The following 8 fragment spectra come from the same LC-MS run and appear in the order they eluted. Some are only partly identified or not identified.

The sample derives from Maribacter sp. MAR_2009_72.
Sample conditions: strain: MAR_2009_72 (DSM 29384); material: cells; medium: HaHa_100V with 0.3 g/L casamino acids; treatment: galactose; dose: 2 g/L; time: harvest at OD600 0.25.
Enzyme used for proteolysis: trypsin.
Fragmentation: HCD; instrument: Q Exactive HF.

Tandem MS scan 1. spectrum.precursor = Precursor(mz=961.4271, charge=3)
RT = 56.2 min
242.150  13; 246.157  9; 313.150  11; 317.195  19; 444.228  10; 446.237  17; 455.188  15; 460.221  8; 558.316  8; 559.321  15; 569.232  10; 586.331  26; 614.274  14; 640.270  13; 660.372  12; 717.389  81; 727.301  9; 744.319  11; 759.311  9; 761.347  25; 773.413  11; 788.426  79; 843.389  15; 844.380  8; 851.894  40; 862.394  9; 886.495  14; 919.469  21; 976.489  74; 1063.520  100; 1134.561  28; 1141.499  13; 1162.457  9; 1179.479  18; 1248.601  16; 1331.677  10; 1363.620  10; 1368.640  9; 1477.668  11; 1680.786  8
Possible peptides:
#1 VSDPTNFTDDSPGANDNASGMAGTLEAAR picked at isotope +1 | 0.99
Assignments: 246.16 y2 | 317.20 y3 | 446.24 y4 | 559.32 y5 | 660.37 y6 | 717.39 y7 | 788.43 y8 | 919.47 y9 | 976.49 y10 | 1063.52 y11 | 1134.56 y12 | 1248.60 y13 | 1363.62 y14 | 1477.67 y15 | 851.89 y18^2 | 614.27 b6 | 761.35 b7 | 862.39 b8 | 1179.48 b11 | 843.39 y18-NH3^2 | 744.32 b7-NH3 | 844.38 b8-H2O | 1162.46 b11-NH3 | 313.15 PTN internal | 455.19 PGAND internal | 460.22 PTNF internal | 569.23 PGANDN internal

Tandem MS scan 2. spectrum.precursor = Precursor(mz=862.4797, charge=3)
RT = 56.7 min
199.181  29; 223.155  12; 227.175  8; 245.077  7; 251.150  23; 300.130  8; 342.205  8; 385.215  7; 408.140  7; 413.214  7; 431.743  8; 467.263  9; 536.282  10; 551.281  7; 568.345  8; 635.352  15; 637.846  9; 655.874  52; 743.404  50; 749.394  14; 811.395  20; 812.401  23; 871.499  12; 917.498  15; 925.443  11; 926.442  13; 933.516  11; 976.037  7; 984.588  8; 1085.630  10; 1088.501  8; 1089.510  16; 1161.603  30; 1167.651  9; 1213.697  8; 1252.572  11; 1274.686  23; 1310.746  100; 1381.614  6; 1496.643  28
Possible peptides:
#1 HLDGLVNLAGGNIPGATLKPEQTIR picked at isotope +1 | 0.99
Assignments: 743.40 y6 | 871.50 y7 | 984.59 y8 | 1085.63 y9 | 1213.70 y11 | 1310.75 y12 | 655.87 y12^2 | 1167.65 y23^2 | 251.15 b2 | 536.28 b5 | 635.35 b6 | 749.39 b7 | 431.74 b8^2 | 933.52 b9 | 467.26 b9^2 | 1161.60 b12 | 1274.69 b13 | 637.85 b13^2 | 223.16 a2 | 300.13 AGGN internal | 568.35 PGATLK internal

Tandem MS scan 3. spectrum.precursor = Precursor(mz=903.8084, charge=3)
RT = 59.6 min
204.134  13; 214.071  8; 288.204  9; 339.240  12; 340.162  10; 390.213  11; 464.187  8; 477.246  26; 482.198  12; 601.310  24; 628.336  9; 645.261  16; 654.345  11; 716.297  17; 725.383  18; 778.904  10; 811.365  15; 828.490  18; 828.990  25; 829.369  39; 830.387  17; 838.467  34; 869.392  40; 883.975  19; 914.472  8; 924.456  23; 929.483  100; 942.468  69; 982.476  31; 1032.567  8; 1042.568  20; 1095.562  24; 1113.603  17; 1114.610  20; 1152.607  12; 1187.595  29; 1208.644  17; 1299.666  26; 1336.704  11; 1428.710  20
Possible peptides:
#1 ENTHYALIPLKEGEALPNQISWGK picked at isotope +1 | 0.99
Assignments: 204.13 y2 | 390.21 y3 | 477.25 y4 | 929.48 y8 | 1042.57 y9 | 1113.60 y10 | 1299.67 y12 | 1428.71 y13 | 778.90 y14^2 | 883.98 y16^2 | 1032.57 y19^2 | 482.20 b4 | 645.26 b5 | 716.30 b6 | 942.47 b8 | 1152.61 b10 | 464.19 b4-H2O | 811.37 b7-H2O | 924.46 b8-H2O | 914.47 a8 | 339.24 PLK internal | 340.16 PNQ internal | 654.35 PLKEGE internal | 1114.61 y10 iso1

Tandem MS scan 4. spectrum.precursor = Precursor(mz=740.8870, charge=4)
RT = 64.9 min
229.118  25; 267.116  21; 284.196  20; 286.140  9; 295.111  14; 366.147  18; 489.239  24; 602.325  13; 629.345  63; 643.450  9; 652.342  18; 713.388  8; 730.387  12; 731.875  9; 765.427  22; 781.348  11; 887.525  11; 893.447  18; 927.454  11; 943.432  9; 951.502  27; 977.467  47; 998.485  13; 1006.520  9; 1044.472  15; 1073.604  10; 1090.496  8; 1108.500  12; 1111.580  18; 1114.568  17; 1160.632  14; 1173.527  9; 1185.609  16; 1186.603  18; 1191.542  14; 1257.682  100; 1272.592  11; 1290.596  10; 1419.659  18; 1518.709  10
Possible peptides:
#1 AIVETGYTGHVAQEFVPSWEDKLAALK picked at isotope +1 | 0.60
Assignments: 643.45 y6 | 887.53 y8 | 1073.60 y9 | 1160.63 y10 | 1257.68 y11 | 629.35 y11^2 | 284.20 b3 | 1186.60 y21-NH3^2

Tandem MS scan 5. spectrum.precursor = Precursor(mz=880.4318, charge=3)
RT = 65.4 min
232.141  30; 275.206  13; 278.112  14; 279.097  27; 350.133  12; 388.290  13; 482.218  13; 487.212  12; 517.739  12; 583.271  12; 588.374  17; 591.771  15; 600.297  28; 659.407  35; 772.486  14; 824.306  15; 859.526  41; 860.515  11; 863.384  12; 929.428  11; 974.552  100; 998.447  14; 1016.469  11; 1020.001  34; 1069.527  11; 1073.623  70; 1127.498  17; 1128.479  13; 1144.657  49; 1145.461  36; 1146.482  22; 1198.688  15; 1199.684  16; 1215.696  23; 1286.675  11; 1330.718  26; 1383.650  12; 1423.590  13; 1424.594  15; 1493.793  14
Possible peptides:
#1 LN(+0.98)GTNVGGNTSEYDAAVDSLAAEIKK picked at isotope +1 | 0.85
Assignments: 275.21 y2 | 388.29 y3 | 588.37 y5 | 659.41 y6 | 772.49 y7 | 859.53 y8 | 974.55 y9 | 1073.62 y10 | 1144.66 y11 | 1215.70 y12 | 1330.72 y13 | 1493.79 y14 | 1020.00 y20^2 | 1069.53 y21^2 | 600.30 b6 | 929.43 b10 | 1016.47 b11 | 1423.59 b14 | 1198.69 y12-NH3 | 583.27 b6-NH3 | 998.45 b11-H2O | 1127.50 b12-H2O | 1128.48 b12-NH3 | 279.10 YD internal | 350.13 YDA internal | 1199.68 y12-NH3 iso1 | 1424.59 b14 iso1

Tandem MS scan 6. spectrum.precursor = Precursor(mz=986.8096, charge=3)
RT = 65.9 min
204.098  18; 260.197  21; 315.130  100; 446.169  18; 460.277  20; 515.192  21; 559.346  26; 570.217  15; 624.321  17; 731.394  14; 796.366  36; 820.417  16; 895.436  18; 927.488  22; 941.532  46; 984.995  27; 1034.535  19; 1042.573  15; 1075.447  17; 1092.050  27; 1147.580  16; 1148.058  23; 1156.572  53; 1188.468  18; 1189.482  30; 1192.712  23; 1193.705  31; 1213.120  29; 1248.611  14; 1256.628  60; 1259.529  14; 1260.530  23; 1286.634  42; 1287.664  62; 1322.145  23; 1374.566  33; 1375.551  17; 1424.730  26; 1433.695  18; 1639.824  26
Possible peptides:
#1 DAQMSIEDVDTINTHGTSTPLGDVAELK picked at isotope +1 | 0.99
Assignments: 260.20 y2 | 460.28 y4 | 559.35 y5 | 731.39 y7 | 941.53 y9 | 1042.57 y10 | 1287.66 y13 | 1424.73 y14 | 1639.82 y16 | 820.42 y16^2 | 927.49 y18^2 | 985.00 y19^2 | 1034.54 y20^2 | 1092.05 y21^2 | 1156.57 y22^2 | 1213.12 y23^2 | 1256.63 y24^2 | 1322.15 y25^2 | 315.13 b3 | 446.17 b4 | 1147.58 y22-H2O^2 | 1148.06 y22-NH3^2 | 515.19 b5-H2O | 1188.47 b11-NH3 | 1189.48 b11-NH3 iso1

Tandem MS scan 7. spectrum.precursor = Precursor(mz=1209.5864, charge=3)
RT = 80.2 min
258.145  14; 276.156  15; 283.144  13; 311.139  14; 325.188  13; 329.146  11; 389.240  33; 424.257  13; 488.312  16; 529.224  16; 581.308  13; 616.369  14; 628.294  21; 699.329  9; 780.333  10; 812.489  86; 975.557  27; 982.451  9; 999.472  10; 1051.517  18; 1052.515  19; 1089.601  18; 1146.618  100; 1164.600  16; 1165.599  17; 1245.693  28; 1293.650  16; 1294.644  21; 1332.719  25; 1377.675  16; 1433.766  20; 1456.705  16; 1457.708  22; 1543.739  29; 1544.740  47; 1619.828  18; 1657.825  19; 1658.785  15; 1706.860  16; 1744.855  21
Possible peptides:
#1 AEVNDVANSVMDGADAVM(+15.99)LSGETSVGNYPVQVIEK picked at isotope +2 | 0.80
#2 AEVNDVANSVM(+15.99)DGADAVMLSGETSVGNYPVQVIEK picked at isotope +2 | 0.10
The site of the modification is ambiguous.
Assignments for the leading candidate: 276.16 y2 | 389.24 y3 | 488.31 y4 | 616.37 y5 | 812.49 y7 | 975.56 y8 | 1089.60 y9 | 1146.62 y10 | 1245.69 y11 | 1332.72 y12 | 1433.77 y13 | 1619.83 y15 | 1706.86 y16 | 529.22 b5 | 628.29 b6 | 699.33 b7 | 999.47 b10 | 258.15 y2-H2O | 982.45 b10-NH3 | 325.19 PVQ internal | 329.15 VND internal | 424.26 PVQV internal

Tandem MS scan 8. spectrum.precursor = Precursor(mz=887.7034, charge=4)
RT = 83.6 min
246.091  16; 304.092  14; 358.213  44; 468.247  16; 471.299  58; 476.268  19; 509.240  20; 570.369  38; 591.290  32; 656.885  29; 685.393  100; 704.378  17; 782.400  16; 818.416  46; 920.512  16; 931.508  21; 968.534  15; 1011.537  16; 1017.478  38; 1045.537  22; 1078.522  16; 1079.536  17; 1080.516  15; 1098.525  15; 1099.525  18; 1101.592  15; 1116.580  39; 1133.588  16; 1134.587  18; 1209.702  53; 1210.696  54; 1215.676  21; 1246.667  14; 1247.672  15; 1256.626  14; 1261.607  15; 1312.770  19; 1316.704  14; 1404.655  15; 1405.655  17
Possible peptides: no reliable match